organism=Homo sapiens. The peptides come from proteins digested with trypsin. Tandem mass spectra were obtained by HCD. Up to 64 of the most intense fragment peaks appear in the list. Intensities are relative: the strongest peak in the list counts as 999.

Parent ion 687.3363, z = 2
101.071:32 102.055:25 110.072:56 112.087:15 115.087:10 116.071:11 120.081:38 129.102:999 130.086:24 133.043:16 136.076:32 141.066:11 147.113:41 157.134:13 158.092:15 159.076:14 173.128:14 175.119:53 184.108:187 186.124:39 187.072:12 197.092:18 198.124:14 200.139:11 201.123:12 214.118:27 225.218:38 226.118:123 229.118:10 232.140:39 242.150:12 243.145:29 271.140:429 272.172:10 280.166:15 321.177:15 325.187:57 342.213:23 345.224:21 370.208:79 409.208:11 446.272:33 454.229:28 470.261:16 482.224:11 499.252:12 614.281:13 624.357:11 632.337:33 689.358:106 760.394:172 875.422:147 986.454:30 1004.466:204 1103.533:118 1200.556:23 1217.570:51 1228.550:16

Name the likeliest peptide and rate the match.
#1 (+57.02)-VNVEDAGGETLGR (85%)

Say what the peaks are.
175.119 (y1+ +R), 232.140 (y2+ +G), 345.224 (y3+ +L), 446.272 (y4+ +T), 632.337 (y6+ +GE), 689.358 (y7+ +G), 760.394 (y8+ +A), 875.422 (y9+ +D), 1004.466 (y10+ +E), 1103.533 (y11+ +V), 1217.570 (y12+ +N), 271.140 (b2+ +(+57.02)-VN), 370.208 (b3+ +V), 499.252 (b4+ +E), 614.281 (b5+ +D), 158.092 (y1-NH3+), 986.454 (y10-H2O+), 1200.556 (y12-NH3+), 482.224 (b4-NH3+), 129.102 (a1+), 243.145 (a2+), 342.213 (a3+), 159.076 (int. DA-CO), 186.124 (int. NV-CO), 187.072 (int. DA), 201.123 (int. VE-CO), 214.118 (int. NV), 229.118 (int. VE), 102.055 (immonium E), 112.087 (immonium R-NH3)

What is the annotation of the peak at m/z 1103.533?
The peak at m/z 1103.533 is assigned to y11+, which represents the last 11 residues (VEDAGGETLGR), charge 1+.

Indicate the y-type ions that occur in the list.
y1, y2, y3, y4, y6, y7, y8, y9, y10, y11 and y12.

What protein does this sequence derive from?
Hemoglobin subunit gamma-2 (HBG2, P69892), residues 19 to 31; the same sequence is also encoded elsewhere (other genes: 1).

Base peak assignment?
At m/z 129.102 the ion is a1+, which denotes the first residue (V), charge 1+, minus CO.